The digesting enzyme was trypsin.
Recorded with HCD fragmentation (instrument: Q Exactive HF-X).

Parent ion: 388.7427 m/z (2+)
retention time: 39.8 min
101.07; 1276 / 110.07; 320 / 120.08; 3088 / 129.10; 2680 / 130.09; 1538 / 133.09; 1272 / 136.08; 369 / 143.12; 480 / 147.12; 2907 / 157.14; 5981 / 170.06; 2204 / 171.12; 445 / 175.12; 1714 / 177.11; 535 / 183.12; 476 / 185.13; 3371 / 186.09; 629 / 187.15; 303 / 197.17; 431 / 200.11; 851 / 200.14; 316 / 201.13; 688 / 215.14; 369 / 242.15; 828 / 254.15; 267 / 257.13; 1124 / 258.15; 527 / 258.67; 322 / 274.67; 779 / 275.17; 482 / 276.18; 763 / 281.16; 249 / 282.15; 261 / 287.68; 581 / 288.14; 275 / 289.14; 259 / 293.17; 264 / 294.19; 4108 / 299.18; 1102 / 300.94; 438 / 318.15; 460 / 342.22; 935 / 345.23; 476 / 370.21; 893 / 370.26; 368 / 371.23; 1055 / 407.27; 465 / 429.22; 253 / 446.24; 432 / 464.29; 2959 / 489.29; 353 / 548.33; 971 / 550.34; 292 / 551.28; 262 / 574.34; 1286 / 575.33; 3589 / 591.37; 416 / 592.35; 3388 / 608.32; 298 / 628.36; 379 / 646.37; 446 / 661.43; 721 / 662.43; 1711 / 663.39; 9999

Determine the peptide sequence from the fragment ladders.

The precursor, m/z 388.7427 with charge state 2+, has neutral mass 775.471 Da.

Starting from water plus a proton (19.018), the y series reads from the C-terminus:
y1 147.12: +128.10 = K
y2 294.19: +147.07 = F
y3 407.27: +113.08 = L/I
y4 464.29: +57.02 = G
y5 592.35: +128.06 = Q
y6 663.39: +71.04 = A
Spacing between the final y ion and MH+: 113.09 = L/I

Series: b; read from: N-terminus; start: a proton (1.007):
b2 185.13: +184.12 = tentatively A + L/I, order unknown
b4 370.21: +185.08 = tentatively A + N, or G + Q, order unknown
From the final b ion to the whole peptide (MH+ minus water): 388.26 = an unresolved gap

Calculated mass 775.459 Da; matched peptide IAQGIFK. The steps do not tell L from I, so the letters chosen there are not shown by the ladders.

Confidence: 99%
Peak annotations:
m/z 101.07: immonium Q
m/z 120.08: immonium F
m/z 129.10: y1-H2O
m/z 130.09: y1-NH3
m/z 143.12: internal-GI-CO
m/z 147.12: y1
m/z 157.14: a2
m/z 171.12: internal-GI
m/z 185.13: b2
m/z 186.09: internal-QG
m/z 200.11: internal-AQ
m/z 257.13: internal-AQG
m/z 294.19: y2
m/z 299.18: internal-QGI
m/z 342.22: a4
m/z 370.21: b4
m/z 407.27: y3
m/z 446.24: internal-QGIF
m/z 464.29: y4
m/z 575.33: y5-NH3
m/z 592.35: y5
m/z 646.37: y6-NH3
m/z 663.39: y6